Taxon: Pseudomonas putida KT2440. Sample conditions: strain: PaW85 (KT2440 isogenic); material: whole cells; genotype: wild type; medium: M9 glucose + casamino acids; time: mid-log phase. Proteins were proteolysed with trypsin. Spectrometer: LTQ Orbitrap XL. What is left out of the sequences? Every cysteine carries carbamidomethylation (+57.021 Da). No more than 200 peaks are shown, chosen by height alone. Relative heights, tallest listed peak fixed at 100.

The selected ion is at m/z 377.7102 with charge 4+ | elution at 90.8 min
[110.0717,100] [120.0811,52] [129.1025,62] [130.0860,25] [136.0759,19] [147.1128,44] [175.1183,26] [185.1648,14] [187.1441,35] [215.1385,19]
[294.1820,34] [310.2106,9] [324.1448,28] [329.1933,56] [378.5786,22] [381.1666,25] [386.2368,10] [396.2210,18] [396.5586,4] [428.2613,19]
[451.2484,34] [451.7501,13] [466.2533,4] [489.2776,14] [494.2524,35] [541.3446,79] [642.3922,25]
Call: HWGLIHKNEVFK, probability 0.99
Calculated mass: 1506.8096 Da; Mass error: +1.4 ppm; Share of listed intensity explained: 55%; Order not shown by the fragments: H1-W2, H6-V10
Ion assignments:
* 147.1128 = y1
* 294.1820 = y2
* 451.2484 = y7^2
* 324.1448 = b2
* 381.1666 = b3
* 494.2524 = b4
* 129.1025 = y1-H2O
* 130.0860 = y1-NH3
* 466.2533 = a4
* 110.0717 = imm. H
* 120.0811 = imm. F
* 451.7501 = y7^2 iso1
Probable co-eluting peptide: LTLVPGR (2+), giving y1 175.1183, b2 215.1385, y3 329.1933, y4 428.2613, y5 541.3446, y6 642.3922